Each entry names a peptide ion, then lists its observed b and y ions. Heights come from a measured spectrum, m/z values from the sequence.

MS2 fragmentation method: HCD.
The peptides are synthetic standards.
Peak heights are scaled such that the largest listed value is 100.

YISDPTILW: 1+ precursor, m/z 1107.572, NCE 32
277.15	100	b2
318.18	18	y2
364.19	11	b3
479.21	89	b4
629.37	57	y5
677.31	83	b6
744.39	12	y6
790.40	83	b7
903.48	15	b8

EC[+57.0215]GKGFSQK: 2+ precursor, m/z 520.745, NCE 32
147.11	100	y1
275.17	8	y2
347.70	8	y6²⁺
362.20	16	y3
376.21	9	y7²⁺
456.22	9	y8²⁺
509.27	8	y4
566.29	58	y5
694.39	6	y6
751.41	7	y7

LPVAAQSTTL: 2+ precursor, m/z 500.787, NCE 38
132.10	100	y1
211.14	43	b2
233.15	40	y2
310.21	9	b3
381.25	20	b4
452.29	19	b5
580.35	10	b6
869.47	8	b9

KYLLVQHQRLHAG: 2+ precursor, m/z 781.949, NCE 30
284.14	47	y3
292.17	9	b2
397.22	14	y4
405.25	25	b3
518.33	28	b4
553.32	28	y5
579.83	27	y10²⁺
617.40	30	b5
636.37	65	y11²⁺
640.39	12	b10²⁺
708.91	100	b11²⁺
717.90	46	y12²⁺
744.43	76	b12²⁺
745.46	18	b6
818.44	81	y7
882.52	17	b7
946.50	90	y8
1045.56	82	y9
1158.65	57	y10
1166.68	16	b9
1271.73	27	y11
1279.76	14	b10
1434.80	9	y12

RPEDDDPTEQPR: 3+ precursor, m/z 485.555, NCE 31
175.12	24	y1
254.16	10	b2
272.17	27	y2
307.13	5	b5²⁺
364.19	38	y6²⁺
364.65	6	b6²⁺
383.20	12	b3
400.23	21	y3
413.17	4	b7²⁺
498.23	16	b4
529.27	46	y4
613.26	33	b5
630.32	32	y5
727.37	17	y6
728.28	100	b6

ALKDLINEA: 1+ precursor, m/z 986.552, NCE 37
185.13	11	b2
313.22	11	b3
333.14	3	y3
428.25	100	b4
541.33	51	b5
654.42	11	b6
802.43	2	y7